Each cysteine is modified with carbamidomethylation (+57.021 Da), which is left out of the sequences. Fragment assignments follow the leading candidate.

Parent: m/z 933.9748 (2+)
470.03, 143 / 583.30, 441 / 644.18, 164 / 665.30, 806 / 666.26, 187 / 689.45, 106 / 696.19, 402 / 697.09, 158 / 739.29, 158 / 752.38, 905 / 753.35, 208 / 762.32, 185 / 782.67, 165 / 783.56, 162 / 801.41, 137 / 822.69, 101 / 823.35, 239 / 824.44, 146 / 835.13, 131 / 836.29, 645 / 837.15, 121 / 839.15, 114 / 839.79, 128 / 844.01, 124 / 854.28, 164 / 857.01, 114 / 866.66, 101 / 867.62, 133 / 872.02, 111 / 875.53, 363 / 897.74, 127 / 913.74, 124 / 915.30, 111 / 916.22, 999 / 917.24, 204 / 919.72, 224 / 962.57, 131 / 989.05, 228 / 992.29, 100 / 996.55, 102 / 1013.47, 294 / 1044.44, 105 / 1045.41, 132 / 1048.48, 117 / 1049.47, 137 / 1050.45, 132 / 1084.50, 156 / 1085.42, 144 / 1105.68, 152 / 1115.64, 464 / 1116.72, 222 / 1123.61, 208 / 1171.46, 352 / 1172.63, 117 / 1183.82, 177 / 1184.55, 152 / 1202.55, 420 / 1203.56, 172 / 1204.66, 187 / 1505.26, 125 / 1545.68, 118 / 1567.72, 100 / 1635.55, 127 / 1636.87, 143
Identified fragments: 1084.50 y9 | 1171.46 y10 | 470.03 b4 | 583.30 b5 | 696.19 b6 | 1545.68 b14 | 1123.61 b10-H2O | 697.09 b6 iso1 | 1172.63 y10 iso1
Candidates:
- [Acetyl]-AEVQLLSTWASAFVM[Oxidation]R - fairly high, 90%
Modified residues: acetylation on the N-terminus and oxidation on M15
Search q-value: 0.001
Species: Ceratopteris richardii
Observed mass: 1865.935 Da
Residues whose order the peaks leave open: A1-Q4, T8-V14, M15-R16

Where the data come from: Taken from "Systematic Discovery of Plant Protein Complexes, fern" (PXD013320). The sample comes from Ceratopteris richardii. Sample conditions: run type: fraction series; material: frond extract; extract: native extract, size exclusion chromatography. The peptides result from digestion with trypsin. Tandem mass spectra were obtained on Orbitrap Fusion. Low-resolution MS/MS; allow 0.5 m/z on fragment masses.